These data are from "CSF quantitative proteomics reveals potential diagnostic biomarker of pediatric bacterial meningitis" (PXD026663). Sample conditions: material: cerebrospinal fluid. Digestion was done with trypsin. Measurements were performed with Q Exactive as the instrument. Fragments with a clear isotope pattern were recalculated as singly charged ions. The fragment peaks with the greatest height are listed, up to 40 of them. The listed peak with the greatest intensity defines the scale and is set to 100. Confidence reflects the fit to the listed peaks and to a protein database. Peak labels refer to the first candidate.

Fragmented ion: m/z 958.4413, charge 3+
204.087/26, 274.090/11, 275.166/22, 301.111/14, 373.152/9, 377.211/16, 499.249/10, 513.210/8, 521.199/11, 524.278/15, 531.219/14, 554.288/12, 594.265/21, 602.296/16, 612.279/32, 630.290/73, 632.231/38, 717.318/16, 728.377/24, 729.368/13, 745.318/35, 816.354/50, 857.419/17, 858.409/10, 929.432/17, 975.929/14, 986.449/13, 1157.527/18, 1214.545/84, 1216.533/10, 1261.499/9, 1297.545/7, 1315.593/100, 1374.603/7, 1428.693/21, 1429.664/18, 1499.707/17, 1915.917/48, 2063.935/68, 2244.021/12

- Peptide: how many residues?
  Peptide length = 28 residues.

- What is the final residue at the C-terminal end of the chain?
  Arginine, written R.

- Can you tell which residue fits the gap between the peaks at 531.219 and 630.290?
  The distance between the peaks is 99.071, which fits the residue mass of valine (V), 99.068.

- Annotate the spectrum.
  301.111 → int GNE
373.152 → b4
377.211 → y3
513.210 → b6-H2O
524.278 → y4
531.219 → b6
602.296 → a7
612.279 → b7-H2O
630.290 → b7
632.231 → int PGDSM[Oxidation]Q
728.377 → y6
857.419 → y7
986.449 → y8
1157.527 → y10
1214.545 → y11
1261.499 → b13
1315.593 → y12
1374.603 → b14
1428.693 → y13
1499.707 → y14
2244.021 → y21

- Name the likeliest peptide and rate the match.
  MGPSSAVPGDSM[Oxidation]QLAITGGNEEGFFTTR (0.95)

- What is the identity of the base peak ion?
  m/z 1315.593 represents y12, namely the last 12 residues (TGGNEEGFFTTR), charge 1+.

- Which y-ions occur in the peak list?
  y3, y4, y6, y7, y8, y10, y11, y12, y13, y14 and y21.

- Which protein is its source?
  Isoform C of Fibulin-1 (FBLN1, P23142-4), residues 606 to 633.

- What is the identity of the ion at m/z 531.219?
  m/z 531.219 is assigned as b6, that is, the first 6 residues (MGPSSA), charge 1+.